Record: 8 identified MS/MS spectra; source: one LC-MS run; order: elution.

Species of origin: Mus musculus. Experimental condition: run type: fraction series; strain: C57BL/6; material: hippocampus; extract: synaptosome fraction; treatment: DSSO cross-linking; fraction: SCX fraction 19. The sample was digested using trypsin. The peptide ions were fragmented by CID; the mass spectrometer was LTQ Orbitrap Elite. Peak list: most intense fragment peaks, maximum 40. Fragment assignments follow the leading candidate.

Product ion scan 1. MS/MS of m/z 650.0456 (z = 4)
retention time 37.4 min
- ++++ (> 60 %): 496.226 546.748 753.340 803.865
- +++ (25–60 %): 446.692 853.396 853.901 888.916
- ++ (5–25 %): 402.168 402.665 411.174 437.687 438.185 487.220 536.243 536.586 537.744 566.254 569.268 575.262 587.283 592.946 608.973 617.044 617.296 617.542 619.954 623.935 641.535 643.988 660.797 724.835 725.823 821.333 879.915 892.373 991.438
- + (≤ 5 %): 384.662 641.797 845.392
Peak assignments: 402.168 (b7-H2O^2), 402.665 (b7-NH3^2), 411.174 (b7^2), 437.687 (b8-H2O^2), 438.185 (b8-NH3^2), 446.692 (b8^2), 487.220 (b9-H2O^2), 496.226 (b9^2), 536.243 (y14^3), 537.744 (b10-H2O^2), 546.748 (b10^2), 566.254 (b11-H2O^2), 569.268 (y15^3), 575.262 (b11^2), 592.946 (y16^3), 660.797 (y11^2), 724.835 (y12^2), 753.340 (y13^2), 803.865 (y14^2), 821.333 (b7), 853.396 (y15^2), 853.901 (y15^2 iso1), 879.915 (y16-H2O^2), 888.916 (y16^2), 892.373 (b8), 991.438 (b9)
Suggested sequence: M[+15.9949]RTC[+57.0215]QGAAVTGQQC[+57.0215]EGTGEEVRR
Reliability: fairly high, 90%
Monoisotopic mass: 2596.1541 Da | Precursor error: -0.3 ppm | Observed mass: 2596.153 Da

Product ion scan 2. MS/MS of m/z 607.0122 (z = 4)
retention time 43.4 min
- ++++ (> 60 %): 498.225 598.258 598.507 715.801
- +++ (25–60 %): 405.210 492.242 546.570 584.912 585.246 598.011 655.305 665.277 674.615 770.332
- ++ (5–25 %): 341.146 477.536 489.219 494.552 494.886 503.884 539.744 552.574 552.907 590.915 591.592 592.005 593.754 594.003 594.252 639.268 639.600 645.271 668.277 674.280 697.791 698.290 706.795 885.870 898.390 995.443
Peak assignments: 341.146 (int. PQD), 405.210 (y4), 477.536 (b14^3), 489.219 (y9-H2O^2), 492.242 (y5), 498.225 (y9^2), 539.744 (y10-H2O^2), 552.574 (b16^3), 552.907 (b16^3 iso1), 590.915 (b17^3), 645.271 (b18^3), 655.305 (y6), 665.277 (b13^2), 674.280 (b19^3), 674.615 (b19^3 iso1), 706.795 (b14-H2O^2), 715.801 (b14^2), 770.332 (y7), 885.870 (b17^2), 898.390 (y8), 995.443 (y9)
Suggested sequence: HSGFSTSDHSTANTPQDYSGNSK
Reliability: fairly high, 90%
Monoisotopic mass: 2424.0214 Da | Precursor error: -0.7 ppm | Observed mass: 2424.020 Da

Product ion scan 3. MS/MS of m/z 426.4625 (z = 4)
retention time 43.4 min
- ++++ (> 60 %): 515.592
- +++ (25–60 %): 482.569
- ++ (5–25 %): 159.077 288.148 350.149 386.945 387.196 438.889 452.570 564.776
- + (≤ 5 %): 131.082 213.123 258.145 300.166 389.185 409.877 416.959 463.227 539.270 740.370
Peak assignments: 131.082 (a2), 159.077 (b2), 258.145 (b3), 288.148 (y4^2), 386.945 (y13^4), 387.196 (y13^4 iso1), 389.185 (b4), 409.877 (y10^3), 438.889 (y11^3), 482.569 (y12^3), 515.592 (y13^3), 539.270 (y14^3), 564.776 (b11^2)
Suggested sequence: SAVMSGNRPLDDRER
Reliability: fairly high, 90%
Monoisotopic mass: 1701.8217 Da | Precursor error: -0.5 ppm | Observed mass: 1701.821 Da

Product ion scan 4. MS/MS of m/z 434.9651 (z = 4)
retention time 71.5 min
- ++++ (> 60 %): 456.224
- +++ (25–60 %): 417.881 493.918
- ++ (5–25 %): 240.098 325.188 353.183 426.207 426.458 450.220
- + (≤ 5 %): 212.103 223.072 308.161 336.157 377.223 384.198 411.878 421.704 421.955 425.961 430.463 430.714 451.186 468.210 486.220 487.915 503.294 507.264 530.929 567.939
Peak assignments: 240.098 (b2-H2O), 353.183 (b3-H2O), 377.223 (y6^2), 384.198 (y9^3), 417.881 (y10^3), 430.463 (p-H2O^4), 430.714 (p-NH3^4), 456.224 (y11^3), 468.210 (b4-H2O), 486.220 (b4), 493.918 (y12^3), 503.294 (y4), 507.264 (y8^2)
Suggested sequence: EQLDTHMELHSQLR
Reliability: high, 99%
Monoisotopic mass: 1735.8312 Da | Precursor error: +0.1 ppm | Observed mass: 1735.831 Da

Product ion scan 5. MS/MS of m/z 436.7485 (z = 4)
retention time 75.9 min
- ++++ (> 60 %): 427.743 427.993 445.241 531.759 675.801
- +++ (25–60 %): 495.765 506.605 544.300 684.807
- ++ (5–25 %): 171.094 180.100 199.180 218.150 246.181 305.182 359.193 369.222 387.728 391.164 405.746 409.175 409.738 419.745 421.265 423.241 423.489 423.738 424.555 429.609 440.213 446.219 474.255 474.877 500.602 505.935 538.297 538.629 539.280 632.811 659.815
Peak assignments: 199.180 (a2), 369.222 (b7-NH3^2), 387.728 (y7^2), 419.745 (b8-NH3^2), 445.241 (y8^2), 495.765 (y9^2), 506.605 (y14^3), 539.280 (y10^2), 544.300 (y15^3)
Suggested sequence: LLRLGNSTDALESAKR
Reliability: fairly high, 90%
Monoisotopic mass: 1742.9639 Da | Precursor error: +0.6 ppm | Observed mass: 1742.965 Da

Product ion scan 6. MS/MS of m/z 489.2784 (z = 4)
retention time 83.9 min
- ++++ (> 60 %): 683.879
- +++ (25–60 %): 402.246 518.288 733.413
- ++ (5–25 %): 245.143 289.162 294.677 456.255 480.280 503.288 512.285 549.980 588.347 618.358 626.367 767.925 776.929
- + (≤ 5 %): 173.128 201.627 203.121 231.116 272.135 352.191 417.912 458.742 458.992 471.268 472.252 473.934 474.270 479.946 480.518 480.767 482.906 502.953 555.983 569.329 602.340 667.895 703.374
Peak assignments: 201.627 (y3^2), 203.121 (a2), 231.116 (b2), 245.143 (y4^2), 272.135 (y2-NH3), 289.162 (y2), 294.677 (y5^2), 352.191 (y6^2), 402.246 (y3), 417.912 (b12^3), 456.255 (b13^3), 471.268 (y4-H2O), 472.252 (y4-NH3), 518.288 (b15^3), 555.983 (b16^3), 588.347 (y5), 626.367 (b12^2), 683.879 (b13^2), 703.374 (y6), 733.413 (b14^2), 767.925 (b15-H2O^2), 776.929 (b15^2)
Suggested sequence: MVLPRKPASGTLDVSLNR
Reliability: fairly high, 90%
Monoisotopic mass: 1953.0830 Da | Precursor error: +0.8 ppm | Observed mass: 1953.084 Da

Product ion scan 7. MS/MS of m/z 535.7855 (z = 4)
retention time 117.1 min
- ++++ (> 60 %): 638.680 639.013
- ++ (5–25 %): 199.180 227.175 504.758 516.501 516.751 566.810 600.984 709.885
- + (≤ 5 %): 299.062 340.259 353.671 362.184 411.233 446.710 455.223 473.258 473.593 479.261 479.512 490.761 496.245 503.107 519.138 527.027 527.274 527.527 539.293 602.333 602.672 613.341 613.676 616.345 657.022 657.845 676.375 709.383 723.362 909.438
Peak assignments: 353.671 (b7-NH3^2), 362.184 (b7^2), 411.233 (y11^3), 446.710 (b8-NH3^2), 455.223 (b8^2), 473.258 (y12^3), 473.593 (y12^3 iso1), 496.245 (b9-NH3^2), 504.758 (b9^2), 566.810 (y10^2), 613.341 (y16^3), 613.676 (y16^3 iso1), 616.345 (y11^2), 657.022 (y17^3), 709.383 (y12^2), 709.885 (y12^2 iso1), 723.362 (b7), 909.438 (b8)
Suggested sequence: GNMLHVAWVGDSQVMLVRK
Reliability: fairly high, 90%
Monoisotopic mass: 2139.1081 Da | Precursor error: +2.2 ppm | Observed mass: 2139.113 Da

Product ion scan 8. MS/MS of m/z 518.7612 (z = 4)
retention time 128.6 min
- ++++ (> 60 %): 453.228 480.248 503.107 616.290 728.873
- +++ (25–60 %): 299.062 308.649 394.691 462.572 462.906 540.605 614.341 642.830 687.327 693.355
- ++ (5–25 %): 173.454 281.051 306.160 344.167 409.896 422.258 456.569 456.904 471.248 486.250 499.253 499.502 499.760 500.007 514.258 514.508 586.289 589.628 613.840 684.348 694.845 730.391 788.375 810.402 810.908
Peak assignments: 306.160 (y2), 308.649 (y4^2), 344.167 (y5^2), 394.691 (y6^2), 453.228 (y3), 462.572 (b12^3), 462.906 (b12^3 iso1), 486.250 (b13^3), 514.258 (p-H2O^4), 514.508 (p-NH3^4), 540.605 (b14^3), 586.289 (b10^2), 589.628 (b15^3), 616.290 (y4), 642.830 (b11^2), 684.348 (b12-H2O^2), 687.327 (y5), 693.355 (b12^2), 728.873 (b13^2), 788.375 (y6), 810.402 (b14^2), 810.908 (b14^2 iso1)
Suggested sequence: DREGLISRDEITAYFMR
Reliability: fairly high, 90%
Monoisotopic mass: 2071.0157 Da | Precursor error: +0.0 ppm | Observed mass: 2071.016 Da